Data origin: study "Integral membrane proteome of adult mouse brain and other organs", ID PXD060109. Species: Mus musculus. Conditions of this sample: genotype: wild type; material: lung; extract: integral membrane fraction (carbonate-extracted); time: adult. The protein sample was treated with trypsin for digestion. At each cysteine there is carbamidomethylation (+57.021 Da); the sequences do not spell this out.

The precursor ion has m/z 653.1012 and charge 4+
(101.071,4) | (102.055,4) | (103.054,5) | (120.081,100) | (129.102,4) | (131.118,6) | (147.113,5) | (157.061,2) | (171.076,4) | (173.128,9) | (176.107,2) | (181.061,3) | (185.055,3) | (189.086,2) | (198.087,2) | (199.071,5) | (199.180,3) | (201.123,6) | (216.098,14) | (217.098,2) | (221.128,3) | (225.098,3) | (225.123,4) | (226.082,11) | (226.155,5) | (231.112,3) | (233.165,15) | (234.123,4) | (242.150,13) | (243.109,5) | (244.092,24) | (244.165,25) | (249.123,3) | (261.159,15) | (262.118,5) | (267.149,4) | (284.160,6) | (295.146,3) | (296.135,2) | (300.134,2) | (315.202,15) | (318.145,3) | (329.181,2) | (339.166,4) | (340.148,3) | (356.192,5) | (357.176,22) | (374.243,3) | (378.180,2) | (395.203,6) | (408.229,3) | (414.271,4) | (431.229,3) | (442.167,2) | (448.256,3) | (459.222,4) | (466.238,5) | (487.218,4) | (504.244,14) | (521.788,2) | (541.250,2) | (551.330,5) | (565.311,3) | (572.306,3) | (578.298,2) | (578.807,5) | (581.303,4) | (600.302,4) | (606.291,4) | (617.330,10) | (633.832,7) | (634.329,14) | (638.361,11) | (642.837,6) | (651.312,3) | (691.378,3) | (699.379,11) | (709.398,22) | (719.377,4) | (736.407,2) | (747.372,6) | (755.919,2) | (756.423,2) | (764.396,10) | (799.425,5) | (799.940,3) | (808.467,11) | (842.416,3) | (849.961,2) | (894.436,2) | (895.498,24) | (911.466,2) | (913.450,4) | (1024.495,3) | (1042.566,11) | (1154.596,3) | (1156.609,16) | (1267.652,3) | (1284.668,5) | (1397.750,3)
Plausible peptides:
1) NELFLFFTSILQNFSVASHVAPK 99%
Chemical formula: C124H185N29O33; Monoisotopic mass: 2608.3690 Da; Cleavages seen: 20 of 22; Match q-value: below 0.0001; Source protein: Cytochrome P450 (Cyp2b10, G3X8Q9); Measured neutral mass: 2608.376 Da; Residues whose order the peaks leave open: N1-E2, T8-S9
Fragment assignments:
ion	m/z
immonium Q	101.071
immonium E	102.055
immonium F	120.081
y1-H2O	129.102
y1	147.113
int TS-H2O	171.076
int SI-CO	173.128
int TS	189.086
int SI	201.123
a2	216.098
int FT-CO	221.128
int SH	225.098
b2-H2O	226.082
y2-H2O	226.155
int FT-H2O	231.112
int LF-CO	233.165
int NF-CO	234.123
int LQ	242.150
int QN	243.109
b2	244.092
y2	244.165
int FT	249.123
int LF	261.159
int NF	262.118
int FF-CO	267.149
int FF	295.146
int ASH	296.135
y3	315.202
a3	329.181
b3-H2O	339.166
b3-NH3	340.148
int LQN	356.192
b3	357.176
int LFL	374.243
int VASH	395.203
int FLF	408.229
y4	414.271
y9^2	448.256
b4-NH3	487.218
b4	504.244
y10^2	521.788
y5	551.330
y11^2	578.807
b5-NH3	600.302
b5	617.330
y12-H2O^2	633.832
y12-NH3^2	634.329
y6	638.361
y12^2	642.837
y13^2	699.379
y7	709.398
a6	736.407
b6-NH3	747.372
y14^2	755.919
y14^2 13C	756.423
b6	764.396
y8	808.467
y16^2	849.961
b7-NH3	894.436
y9	895.498
b7	911.466
y10	1042.566
y11	1156.609
y12-NH3	1267.652
y12	1284.668
y13	1397.750